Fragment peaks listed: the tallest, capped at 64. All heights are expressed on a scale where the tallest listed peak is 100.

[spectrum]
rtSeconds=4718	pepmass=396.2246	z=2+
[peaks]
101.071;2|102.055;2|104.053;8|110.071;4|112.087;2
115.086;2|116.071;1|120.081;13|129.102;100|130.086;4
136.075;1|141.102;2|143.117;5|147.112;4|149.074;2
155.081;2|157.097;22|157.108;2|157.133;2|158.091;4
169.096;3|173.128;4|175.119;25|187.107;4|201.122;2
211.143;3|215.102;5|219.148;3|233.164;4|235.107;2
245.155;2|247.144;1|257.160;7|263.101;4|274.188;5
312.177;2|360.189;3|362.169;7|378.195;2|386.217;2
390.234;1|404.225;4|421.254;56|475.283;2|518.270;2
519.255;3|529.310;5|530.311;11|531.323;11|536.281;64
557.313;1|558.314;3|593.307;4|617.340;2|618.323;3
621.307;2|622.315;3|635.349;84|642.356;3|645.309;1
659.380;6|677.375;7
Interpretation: GVVDFVR
P(correct): 99%
Modified residues: none | Chemical formula: C36H58N10O10 | Precursor error: +1.1 ppm | Cleavages seen: 5 of 6 | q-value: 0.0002 | From protein: Transcription antitermination protein RfaH (rfaH, Q9KTB3) | Residues: 75-81 | Order not shown by the fragments: G1-V2
Peak labels:
175.119 → y1
274.188 → y2
421.254 → y3
536.281 → y4
635.349 → y5
157.097 → b2
157.108 → y1-H2O
158.091 → y1-NH3
257.160 → y2-NH3
404.225 → y3-NH3
518.270 → y4-H2O
519.255 → y4-NH3
618.323 → y5-NH3
129.102 → a2
187.107 → int(VD-CO)
215.102 → int(VD)
219.148 → int(FV-CO)
235.107 → int(DF-CO)
247.144 → int(FV)
263.101 → int(DF)
362.169 → int(VDF)
112.087 → immonium R-NH3
120.081 → immonium F

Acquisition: organism=Vibrio cholerae O1 biovar El Tor str. N16961. The sample: material: cell lysate immunoprecipitate; genotype: wild type with SPA-tagged vcdP over-expression plasmid; treatment: anti-FLAG pull-down; medium: LB; time: mid-log phase. Digest: trypsin. Acquisition details: instrument Q Exactive Plus, fragmentation HCD.